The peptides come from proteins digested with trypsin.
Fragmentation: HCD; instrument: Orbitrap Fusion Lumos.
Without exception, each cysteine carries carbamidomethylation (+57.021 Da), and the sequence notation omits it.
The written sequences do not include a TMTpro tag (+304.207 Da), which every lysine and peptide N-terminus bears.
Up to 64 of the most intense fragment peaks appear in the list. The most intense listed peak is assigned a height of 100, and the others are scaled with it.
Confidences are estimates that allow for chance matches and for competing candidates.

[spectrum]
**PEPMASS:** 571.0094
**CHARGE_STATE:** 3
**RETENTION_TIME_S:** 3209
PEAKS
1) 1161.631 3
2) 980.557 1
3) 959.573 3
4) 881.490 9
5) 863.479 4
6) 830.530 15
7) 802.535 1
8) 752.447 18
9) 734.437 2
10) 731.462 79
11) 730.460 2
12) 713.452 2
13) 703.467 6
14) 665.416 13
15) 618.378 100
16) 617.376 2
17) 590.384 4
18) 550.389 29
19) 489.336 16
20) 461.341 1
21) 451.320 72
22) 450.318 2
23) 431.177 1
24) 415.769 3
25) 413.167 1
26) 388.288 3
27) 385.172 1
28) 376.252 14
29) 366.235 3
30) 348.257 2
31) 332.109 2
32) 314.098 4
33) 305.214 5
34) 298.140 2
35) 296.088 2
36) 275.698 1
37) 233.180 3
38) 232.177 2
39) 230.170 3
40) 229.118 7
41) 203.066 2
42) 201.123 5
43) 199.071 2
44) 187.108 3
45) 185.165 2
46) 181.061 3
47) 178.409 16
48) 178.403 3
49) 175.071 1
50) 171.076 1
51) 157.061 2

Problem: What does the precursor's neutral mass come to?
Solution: The expression (m/z − 1.00728) × 3 evaluates to 1710.006 Da.

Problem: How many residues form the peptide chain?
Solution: Residues: 10.

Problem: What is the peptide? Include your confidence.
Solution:
  AIEIVESDVK (confident, 99%)

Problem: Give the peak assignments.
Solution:
mz,ion
175.07,internal SD-CO
201.12,internal VE-CO
203.07,internal SD
229.12,internal VE
275.70,y2(2+)
305.21,whole tag
314.10,internal ESD-H2O
332.11,internal ESD
348.26,a1
376.25,b1
431.18,internal VESD
451.32,y1
461.34,a2
489.34,b2
550.39,y2
590.38,a3
618.38,b3
665.42,y3
703.47,a4
713.45,b4-H2O
731.46,b4
734.44,y4-H2O
752.45,y4
802.54,a5
830.53,b5
863.48,y5-H2O
881.49,y5
959.57,b6
980.56,y6
1161.63,b8

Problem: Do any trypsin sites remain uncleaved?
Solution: It has none.

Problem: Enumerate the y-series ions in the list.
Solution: y1, y2, y3, y4, y5 and y6.